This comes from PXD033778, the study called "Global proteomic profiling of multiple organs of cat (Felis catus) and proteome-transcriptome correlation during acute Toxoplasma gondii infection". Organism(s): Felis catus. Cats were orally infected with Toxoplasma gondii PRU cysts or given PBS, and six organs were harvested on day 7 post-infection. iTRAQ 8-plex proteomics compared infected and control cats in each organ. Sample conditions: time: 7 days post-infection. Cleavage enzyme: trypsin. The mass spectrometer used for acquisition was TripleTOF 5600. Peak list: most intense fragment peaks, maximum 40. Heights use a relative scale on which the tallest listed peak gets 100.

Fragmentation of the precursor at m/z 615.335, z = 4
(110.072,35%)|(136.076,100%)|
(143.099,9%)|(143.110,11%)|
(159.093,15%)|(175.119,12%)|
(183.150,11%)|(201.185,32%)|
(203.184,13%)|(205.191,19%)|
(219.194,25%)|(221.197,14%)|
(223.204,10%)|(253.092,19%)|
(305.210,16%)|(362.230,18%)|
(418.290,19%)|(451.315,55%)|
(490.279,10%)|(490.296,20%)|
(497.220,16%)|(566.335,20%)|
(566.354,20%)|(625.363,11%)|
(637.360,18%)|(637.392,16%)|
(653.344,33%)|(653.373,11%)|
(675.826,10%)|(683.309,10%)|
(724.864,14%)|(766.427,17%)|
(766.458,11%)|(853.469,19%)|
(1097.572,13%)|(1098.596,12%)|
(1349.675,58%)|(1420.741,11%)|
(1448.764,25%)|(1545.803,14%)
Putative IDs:
1) [+304.2054]-GQYISPFHDVPIYADK[+304.2054]	0.99
Modifications: an iTRAQ 8-plex tag on the N-terminus and an iTRAQ 8-plex tag on K16; Formula: C101[13C]14H172N26[15N]2O31; Calculated mass: 2457.3154 Da; Intensity explained: 62%; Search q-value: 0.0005; Protein match: inorganic diphosphatase (PPA1, A0ABI7YW96); Residues: 26-41; Protein's organism: Felis catus; Order taken from the database: P6-F7, H8-D9, I12-Y13
Peak annotations: 136.08 is Imm-Y, 1349.68 is b9, 451.32 is y1, 110.07 is Imm-H, 653.34 is b3, 1448.76 is b10, 490.30 is b2, 566.35 is y2, 853.47 is b5, 253.09 is int HD, 362.23 is b1, 766.43 is b4, 637.39 is y3, 305.21 is tag ion, 724.86 is b10++, 1545.80 is b11, 1097.57 is b7, 1420.74 is a10, 625.36 is a3